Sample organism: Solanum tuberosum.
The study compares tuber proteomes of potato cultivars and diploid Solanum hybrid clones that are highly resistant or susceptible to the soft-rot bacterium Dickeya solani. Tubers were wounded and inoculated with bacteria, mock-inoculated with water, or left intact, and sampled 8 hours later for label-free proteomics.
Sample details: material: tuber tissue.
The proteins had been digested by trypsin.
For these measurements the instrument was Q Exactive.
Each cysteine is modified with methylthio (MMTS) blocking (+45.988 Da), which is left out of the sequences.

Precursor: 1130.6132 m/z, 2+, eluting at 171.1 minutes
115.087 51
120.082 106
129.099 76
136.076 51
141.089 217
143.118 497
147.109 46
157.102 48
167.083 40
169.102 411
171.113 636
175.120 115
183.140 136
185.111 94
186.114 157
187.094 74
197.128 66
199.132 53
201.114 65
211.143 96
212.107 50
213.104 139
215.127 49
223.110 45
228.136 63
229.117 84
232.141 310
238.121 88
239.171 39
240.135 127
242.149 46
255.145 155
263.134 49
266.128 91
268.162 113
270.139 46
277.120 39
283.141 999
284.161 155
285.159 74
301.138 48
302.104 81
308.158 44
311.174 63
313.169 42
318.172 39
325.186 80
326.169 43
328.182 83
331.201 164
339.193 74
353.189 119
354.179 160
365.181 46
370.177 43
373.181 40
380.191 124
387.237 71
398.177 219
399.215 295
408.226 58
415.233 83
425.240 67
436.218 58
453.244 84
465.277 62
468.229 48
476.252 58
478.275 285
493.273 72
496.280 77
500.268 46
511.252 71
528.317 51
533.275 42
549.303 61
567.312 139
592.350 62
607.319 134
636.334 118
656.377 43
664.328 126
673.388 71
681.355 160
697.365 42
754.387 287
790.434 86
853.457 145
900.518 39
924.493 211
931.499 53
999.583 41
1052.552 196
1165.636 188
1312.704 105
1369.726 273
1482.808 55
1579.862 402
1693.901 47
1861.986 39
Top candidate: AVLDPANPLGFLQAVFEFVGR
Posterior probability: 99%
Mods: none | Molecular formula: C107H162N26O28 | Theoretical neutral mass: 2259.2052 Da | Share of listed intensity explained: 53% | Bond coverage: 17 of 20 | Order not shown by the fragments: A1-V2, L3-D4, F18-V19
Labelled peaks: 120.082: immonium F; 143.118: a2; 171.113: b2; 175.120: y1; 232.141: y2; 283.141: PAN internal; 325.186: NPL internal; 326.169: LDP internal; 380.191: PANP internal; 415.233: PLGF internal; 425.240: VLDP internal; 478.275: y4; 493.273: PANPL internal; 496.280: b5; 528.317: PLGFL internal; 549.303: b6-H2O; 567.312: b6; 607.319: y5; 656.377: PLGFLQ internal; 664.328: b7-NH3; 681.355: b7; 754.387: y6; 790.434: y14^2; 853.457: y7; 924.493: y8; 931.499: y17^2; 1052.552: y9; 1165.636: y10; 1312.704: y11; 1369.726: y12; 1482.808: y13; 1579.862: y14; 1693.901: y15; 1861.986: y17